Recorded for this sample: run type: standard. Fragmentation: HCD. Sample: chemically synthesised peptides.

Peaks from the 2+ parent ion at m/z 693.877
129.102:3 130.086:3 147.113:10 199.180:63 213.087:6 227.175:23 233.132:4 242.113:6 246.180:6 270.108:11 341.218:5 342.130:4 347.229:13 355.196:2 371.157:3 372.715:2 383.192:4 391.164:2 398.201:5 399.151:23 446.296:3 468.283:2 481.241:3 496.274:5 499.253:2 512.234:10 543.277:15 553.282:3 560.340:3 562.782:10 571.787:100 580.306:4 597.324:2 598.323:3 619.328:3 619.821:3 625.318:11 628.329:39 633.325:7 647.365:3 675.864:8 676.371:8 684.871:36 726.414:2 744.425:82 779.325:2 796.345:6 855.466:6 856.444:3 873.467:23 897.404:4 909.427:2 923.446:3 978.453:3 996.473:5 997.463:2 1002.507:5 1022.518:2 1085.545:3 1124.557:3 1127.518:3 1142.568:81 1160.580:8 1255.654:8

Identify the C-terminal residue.
Lysine, i.e. K.

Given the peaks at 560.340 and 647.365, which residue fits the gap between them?
Measured gap 87.025 versus residue mass 87.032: a match to serine (S).

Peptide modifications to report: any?
Nope.

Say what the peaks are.
147.113 → y1+
246.180 → y2+
347.229 → y3+
446.296 → y4+
560.340 → y5+
647.365 → y6+
744.425 → y7+
372.715 → y7++
873.467 → y8+
1002.507 → y9+
1160.580 → y11+
227.175 → b2+
129.102 → y1-H2O+
130.086 → y1-NH3+
726.414 → y7-H2O+
856.444 → y8-NH3+
1085.545 → y10-H2O+
543.277 → y10-H2O++
1142.568 → y11-H2O+
571.787 → y11-H2O++
1255.654 → y12-H2O+
628.329 → y12-H2O++
496.274 → b5-H2O+
625.318 → b6-H2O+
923.446 → b9-H2O+
1022.518 → b10-H2O+
199.180 → a2+
684.871 → prec-H2O++
398.201 → internal PSNV
499.253 → internal PSNVT
598.323 → internal PSNVTV

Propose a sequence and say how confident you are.
#1 ILGTEEPSNVTVK [confident]

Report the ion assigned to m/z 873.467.
The ion observed at m/z 873.467 is y8+. It represents the last 8 residues (EPSNVTVK), charge 1+.

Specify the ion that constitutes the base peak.
m/z 571.787 is due to y11-H2O++, that is, the last 11 residues (GTEEPSNVTVK), charge 2+ after loss of water.